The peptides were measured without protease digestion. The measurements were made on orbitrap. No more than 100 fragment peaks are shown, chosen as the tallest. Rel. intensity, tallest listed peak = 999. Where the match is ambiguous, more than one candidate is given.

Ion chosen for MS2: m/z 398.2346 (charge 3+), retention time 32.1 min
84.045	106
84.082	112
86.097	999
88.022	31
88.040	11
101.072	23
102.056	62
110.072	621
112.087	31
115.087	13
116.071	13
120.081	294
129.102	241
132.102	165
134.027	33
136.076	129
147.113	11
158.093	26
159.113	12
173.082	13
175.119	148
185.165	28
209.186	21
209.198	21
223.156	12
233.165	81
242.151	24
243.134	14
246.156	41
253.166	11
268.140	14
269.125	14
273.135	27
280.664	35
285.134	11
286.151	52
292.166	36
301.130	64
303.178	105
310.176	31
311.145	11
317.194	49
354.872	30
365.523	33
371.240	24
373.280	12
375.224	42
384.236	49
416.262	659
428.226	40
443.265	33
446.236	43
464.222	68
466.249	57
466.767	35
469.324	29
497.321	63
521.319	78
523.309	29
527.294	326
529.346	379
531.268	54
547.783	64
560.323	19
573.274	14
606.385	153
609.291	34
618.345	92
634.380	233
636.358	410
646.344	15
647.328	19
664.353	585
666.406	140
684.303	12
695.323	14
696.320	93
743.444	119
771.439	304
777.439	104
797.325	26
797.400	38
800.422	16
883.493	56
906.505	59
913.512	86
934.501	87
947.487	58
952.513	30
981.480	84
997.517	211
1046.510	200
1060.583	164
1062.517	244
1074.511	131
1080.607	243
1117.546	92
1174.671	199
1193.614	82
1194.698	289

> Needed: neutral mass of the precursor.
M = (m/z − 1.00728) × 3 = 1191.682 Da.

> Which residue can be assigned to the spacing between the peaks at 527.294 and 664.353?
Measured gap 137.059 versus residue mass 137.059: a match to histidine (H).

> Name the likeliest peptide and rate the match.
ERLQHIIQR
Posterior probability: 99%
Close rivals: -

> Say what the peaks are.
86.097 is imm(L/I), 416.262 is y(3)+, 110.072 is imm(H), 664.353 is b(5)+, 636.358 is a(5)+, 529.346 is y(4)+, 527.294 is b(4)+, 175.119 is y(1)+, 666.406 is y(5)+, 84.045 is imm(E-H2O), 303.178 is y(2)+, 777.439 is b(6)+, 102.056 is a(1)+, 286.151 is b(2)+, 112.087 is imm(R-NH3), 158.093 is y(1)-NH3+, 242.151 is int(LQ), 371.240 is a(3)+, 101.072 is imm(Q), 647.328 is b(5)-NH3+, 646.344 is b(5)-H2O+, 268.140 is b(2)-H2O+, 269.125 is b(2)-NH3+
Another precursor seems to contribute: IRNLHHYKL, charge 3, m/z 398.57; its peaks: 132.102 is y(1)+, 384.236 is b(3)+, 497.321 is b(4)+, 560.323 is y(4)+, 634.380 is b(5)+, 771.439 is b(6)+, 934.501 is b(7)+, 1080.607 is y(8)+